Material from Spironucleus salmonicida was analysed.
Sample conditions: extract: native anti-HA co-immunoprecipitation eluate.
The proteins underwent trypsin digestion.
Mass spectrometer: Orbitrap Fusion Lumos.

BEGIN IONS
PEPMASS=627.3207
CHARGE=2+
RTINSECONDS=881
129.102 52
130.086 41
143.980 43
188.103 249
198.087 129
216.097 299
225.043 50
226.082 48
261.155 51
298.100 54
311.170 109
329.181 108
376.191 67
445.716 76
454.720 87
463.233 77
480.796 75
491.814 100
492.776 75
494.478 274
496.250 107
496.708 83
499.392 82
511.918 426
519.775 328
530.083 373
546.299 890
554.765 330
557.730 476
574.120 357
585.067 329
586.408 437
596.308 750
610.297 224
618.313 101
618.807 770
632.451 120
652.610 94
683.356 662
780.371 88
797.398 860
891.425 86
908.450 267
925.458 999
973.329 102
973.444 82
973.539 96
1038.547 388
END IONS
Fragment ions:
188.103,a2
198.087,b2-H2O
216.097,b2
311.170,b3-H2O
329.181,b3
376.191,y3
454.720,y8-NH3²⁺
463.233,y8²⁺
519.775,y9²⁺
546.299,y5
618.313,prec-H2O²⁺
618.807,prec-NH3²⁺
683.356,y6
780.371,y7-NH3
797.398,y7
925.458,y8
1038.547,y9
Rank 1: NTLQNHGLNSR
Assignment confidence: 99%
Runners-up: none in contention
PTMs: none
Molecular formula: C50H84N20O18
Monoisotopic mass: 1252.6272 Da
Error: -0.3 ppm
Matched intensity: 52%
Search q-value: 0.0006
Protein: Dynein regulatory complex subunit 7 C-terminal domain-containing protein (SS50377_14676, V6LNV6)
Position in protein: 1381-1391
Precursor neutral mass: 1252.627 Da
Order taken from the database: N1-T2, G7-L8, N9-R11